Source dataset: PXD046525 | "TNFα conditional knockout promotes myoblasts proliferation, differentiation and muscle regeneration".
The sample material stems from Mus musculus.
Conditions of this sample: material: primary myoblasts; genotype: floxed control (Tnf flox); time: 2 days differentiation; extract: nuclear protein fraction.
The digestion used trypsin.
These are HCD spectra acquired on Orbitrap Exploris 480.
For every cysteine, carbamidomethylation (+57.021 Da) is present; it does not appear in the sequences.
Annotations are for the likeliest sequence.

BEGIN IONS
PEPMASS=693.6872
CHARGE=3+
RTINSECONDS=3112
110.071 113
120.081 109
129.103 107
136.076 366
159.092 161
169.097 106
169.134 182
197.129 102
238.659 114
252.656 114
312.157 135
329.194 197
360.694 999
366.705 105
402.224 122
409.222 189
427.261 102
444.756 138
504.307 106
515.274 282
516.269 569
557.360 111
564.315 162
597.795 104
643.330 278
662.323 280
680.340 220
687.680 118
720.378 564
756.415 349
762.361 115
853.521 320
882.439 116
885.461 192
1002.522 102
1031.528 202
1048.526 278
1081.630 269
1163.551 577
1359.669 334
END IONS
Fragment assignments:
329.194	y3
515.274	y4
643.330	y5
756.415	y6
885.461	y7
1048.526	y8
1163.551	y9
1359.669	y11
680.340	y11 2+
504.307	b4
252.656	b4 2+
720.378	b6
360.694	b6 2+
409.222	b7 2+
1031.528	b9
516.269	b9 2+
597.795	b10 2+
662.323	b11 2+
687.680	parent-H2O 3+
169.134	int PV-CO
197.129	int PV
312.157	int DPV
110.071	imm. H
136.076	imm. Y
159.092	imm. W
Candidates, best first: {"RIPHTDPVDYELQWGPR": "near certain, 99%"}
PTMs: none; Precursor mass error: +3.1 ppm; Share of listed intensity explained: 77%; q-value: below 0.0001; Order not fixed by the main ion series: R1-H4, T5-D6, G15-R17